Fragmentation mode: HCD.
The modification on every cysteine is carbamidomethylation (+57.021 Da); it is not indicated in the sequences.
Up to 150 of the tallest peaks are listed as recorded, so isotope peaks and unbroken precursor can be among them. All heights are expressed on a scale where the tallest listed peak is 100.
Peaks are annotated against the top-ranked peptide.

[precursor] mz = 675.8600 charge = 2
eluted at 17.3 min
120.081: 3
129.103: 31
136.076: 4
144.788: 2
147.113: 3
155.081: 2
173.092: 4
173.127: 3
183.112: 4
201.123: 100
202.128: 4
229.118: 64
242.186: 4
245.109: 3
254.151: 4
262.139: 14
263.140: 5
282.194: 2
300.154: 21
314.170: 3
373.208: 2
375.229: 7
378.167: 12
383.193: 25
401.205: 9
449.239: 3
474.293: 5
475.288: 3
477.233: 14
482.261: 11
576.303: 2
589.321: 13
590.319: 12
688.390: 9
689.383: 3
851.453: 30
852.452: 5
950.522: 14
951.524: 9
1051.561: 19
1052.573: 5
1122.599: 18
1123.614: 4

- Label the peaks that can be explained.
  - 262.139: y2 +KD
- 375.229: y3 +L
- 474.293: y4 +V
- 589.321: y5 +D
- 688.390: y6 +V
- 851.453: y7 +Y
- 950.522: y8 +V
- 1051.561: y9 +T
- 1122.599: y10 +A
- 229.118: b2 +DL
- 300.154: b3 +A
- 401.205: b4 +T
- 245.109: y2-NH3
- 383.193: b4-H2O
- 482.261: b5-H2O
- 201.123: a2
- 373.208: a4
- 155.081: internal-AT-H2O
- 173.092: internal-AT
- 242.186: internal-LK
- 263.140: internal-VY
- 314.170: internal-VDV
- 378.167: internal-YVD
- 477.233: internal-VYVD
- 136.076: imm Y
- 202.128: a2 M+1
- 852.452: y7 M+1
- 951.524: y8 M+1
- 1052.573: y9 M+1

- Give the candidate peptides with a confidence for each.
  DLATVYVDVLKD (prob. 0.99)

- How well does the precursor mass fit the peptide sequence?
  Compared with the calculated m/z (675.8612), the error amounts to -1.8 ppm.

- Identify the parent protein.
  Apolipoprotein A-I (APOA1, P02647), residues 37 to 48.

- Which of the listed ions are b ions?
  b2, b3 and b4.